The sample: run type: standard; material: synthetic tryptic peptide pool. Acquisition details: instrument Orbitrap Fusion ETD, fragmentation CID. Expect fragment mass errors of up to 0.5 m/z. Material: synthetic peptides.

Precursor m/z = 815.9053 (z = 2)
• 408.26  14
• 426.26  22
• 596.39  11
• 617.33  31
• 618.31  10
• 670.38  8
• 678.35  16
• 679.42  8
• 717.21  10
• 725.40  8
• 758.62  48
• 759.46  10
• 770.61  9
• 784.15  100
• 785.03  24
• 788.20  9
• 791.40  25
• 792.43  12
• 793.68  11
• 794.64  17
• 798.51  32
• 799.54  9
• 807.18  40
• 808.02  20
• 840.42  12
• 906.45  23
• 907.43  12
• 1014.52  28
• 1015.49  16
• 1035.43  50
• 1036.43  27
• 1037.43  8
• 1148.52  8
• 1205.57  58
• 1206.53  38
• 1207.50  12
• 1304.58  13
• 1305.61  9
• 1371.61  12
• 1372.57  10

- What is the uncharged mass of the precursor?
  1629.796 Da [(m/z − 1.00728) × 2].

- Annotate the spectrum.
  - y5, 678.35
- y6 +I, 791.40
- y7 +D, 906.45
- y8 +E, 1035.43
- y9 +I, 1148.52
- y10 +G, 1205.57
- y11 +V, 1304.58
- y12 2+ +K, 717.21
- b4, 426.26
- b6 +GI, 596.39
- b7 +E, 725.40
- b8 +D, 840.42
- b12, 1371.61
- b4-H2O, 408.26
- prec-H2O 2+, 807.18
- y5 M+1, 679.42
- y6 M+1, 792.43
- y7 M+1, 907.43
- y8 M+1, 1036.43
- y10 M+1, 1206.53
- y11 M+1, 1305.61
- b12 M+1, 1372.57

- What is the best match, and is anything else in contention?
  [-17.0265]-QSKVGIEDIC[+57.0215]EEIK - 99%

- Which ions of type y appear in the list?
  y5, y6, y7, y8, y9, y10, y11 and y12.